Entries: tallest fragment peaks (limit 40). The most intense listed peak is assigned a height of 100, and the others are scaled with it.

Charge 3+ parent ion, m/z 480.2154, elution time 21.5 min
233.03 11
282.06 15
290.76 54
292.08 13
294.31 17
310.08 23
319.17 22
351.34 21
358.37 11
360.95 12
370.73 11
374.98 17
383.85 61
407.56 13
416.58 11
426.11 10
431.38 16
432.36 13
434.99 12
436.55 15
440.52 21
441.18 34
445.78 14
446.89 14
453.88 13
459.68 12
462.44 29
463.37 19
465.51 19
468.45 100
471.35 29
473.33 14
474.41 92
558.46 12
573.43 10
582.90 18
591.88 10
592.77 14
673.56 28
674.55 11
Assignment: RGHNDGEDSLTHT, 99%
Molecular formula: C56H87N21O24; Share of listed intensity explained: 39%; Bonds covered: 8 of 12; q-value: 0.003; Organism: Homo sapiens; Observed mass: 1437.624 Da; Cleavage: one end was not made by the enzyme; Order taken from the database: R1-H3, G6-E7, H12-T13
Peak identities:
474.41	p-18^3
383.85	b7^2
290.76	b5^2
471.35	y4
673.56	y6
351.34	b3
465.51	b4
558.46	y5
674.55	y6+i
358.37	y3
591.88	b11^2

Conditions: In terms of species, the sample is from Homo sapiens. Peptides were produced with trypsin as the protease. Instrument: LTQ Orbitrap Velos, CID. Low-resolution MS/MS; allow 0.5 m/z on fragment masses.